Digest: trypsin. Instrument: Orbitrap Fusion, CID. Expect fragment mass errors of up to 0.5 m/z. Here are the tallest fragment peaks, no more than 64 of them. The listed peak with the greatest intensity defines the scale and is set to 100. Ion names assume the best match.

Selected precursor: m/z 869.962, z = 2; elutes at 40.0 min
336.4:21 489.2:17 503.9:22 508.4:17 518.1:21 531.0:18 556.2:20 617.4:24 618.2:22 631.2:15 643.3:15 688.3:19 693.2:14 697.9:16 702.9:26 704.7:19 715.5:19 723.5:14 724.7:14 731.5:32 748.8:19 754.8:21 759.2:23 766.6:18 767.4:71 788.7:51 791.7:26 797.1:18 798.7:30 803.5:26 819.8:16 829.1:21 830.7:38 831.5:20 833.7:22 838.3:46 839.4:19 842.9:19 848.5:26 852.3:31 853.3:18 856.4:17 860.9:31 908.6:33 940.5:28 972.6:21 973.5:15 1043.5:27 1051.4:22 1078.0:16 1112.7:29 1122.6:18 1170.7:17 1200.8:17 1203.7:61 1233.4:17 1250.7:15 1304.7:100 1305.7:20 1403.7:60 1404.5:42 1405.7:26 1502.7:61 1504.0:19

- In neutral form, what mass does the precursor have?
  1737.909 Da, calculated as (m/z − 1.00728) × 2.

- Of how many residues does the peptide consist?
  Its length is 16 residues.

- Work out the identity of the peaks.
  489.2 y4, 617.4 y5 +Q, 688.3 y6 +A, 759.2 y7 +A, 972.6 y9 +VN, 1043.5 y10 +A, 1203.7 y11 +C[Carbamidomethyl], 1304.7 y12 +T, 1403.7 y13 +V, 1502.7 y14 +V, 336.4 b3 +VHV, 767.4 b7, 1051.4 b10 +VNA, 1122.6 b11 +A, 1250.7 b12 +Q, 797.1 b15^2+ +NVE, 856.4 y8-NH3, 848.5 b8-H2O, 508.4 a5, 860.9 prec-H2O^2+, 973.5 y9 13C, 1305.7 y12 13C, 1404.5 y13 13C

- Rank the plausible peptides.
  VHVVTC[Carbamidomethyl]AVNAAQNVEK (0.99)